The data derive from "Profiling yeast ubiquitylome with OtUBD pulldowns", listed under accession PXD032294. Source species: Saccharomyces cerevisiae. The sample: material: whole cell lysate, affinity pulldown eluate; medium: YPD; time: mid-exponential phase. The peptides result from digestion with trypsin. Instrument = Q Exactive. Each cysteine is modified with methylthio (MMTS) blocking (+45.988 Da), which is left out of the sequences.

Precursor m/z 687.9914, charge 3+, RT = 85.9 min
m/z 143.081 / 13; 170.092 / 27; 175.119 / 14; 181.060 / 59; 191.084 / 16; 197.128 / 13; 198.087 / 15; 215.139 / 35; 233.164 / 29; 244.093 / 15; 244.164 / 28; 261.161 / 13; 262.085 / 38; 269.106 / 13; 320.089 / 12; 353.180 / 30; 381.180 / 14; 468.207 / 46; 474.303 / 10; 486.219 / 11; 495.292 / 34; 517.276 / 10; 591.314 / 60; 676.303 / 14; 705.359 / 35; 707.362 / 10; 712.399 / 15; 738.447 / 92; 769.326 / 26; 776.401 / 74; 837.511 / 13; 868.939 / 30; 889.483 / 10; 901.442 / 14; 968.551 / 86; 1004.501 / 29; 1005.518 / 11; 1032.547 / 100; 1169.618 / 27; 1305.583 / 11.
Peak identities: 1032.547 = y(9) | 968.551 = y(9)-CH4SO | 262.085 = b(2) | 198.087 = b(2)-CH4SO | 175.119 = y(1) | 707.362 = y(12)++ | 474.303 = y(4)
Proposed sequence: NM[+15.9949]GGDSAIMHPSQM[+15.9949]VISVR
Estimated probability: 90%
PTMs: oxidation on M2 and oxidation on M14; Formula: C83H140N26O29S3; Share of listed intensity explained: 24%; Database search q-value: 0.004; Residues whose order the peaks leave open: N1-M2, G3-A7, I8-H10, P11-V15, I16-V18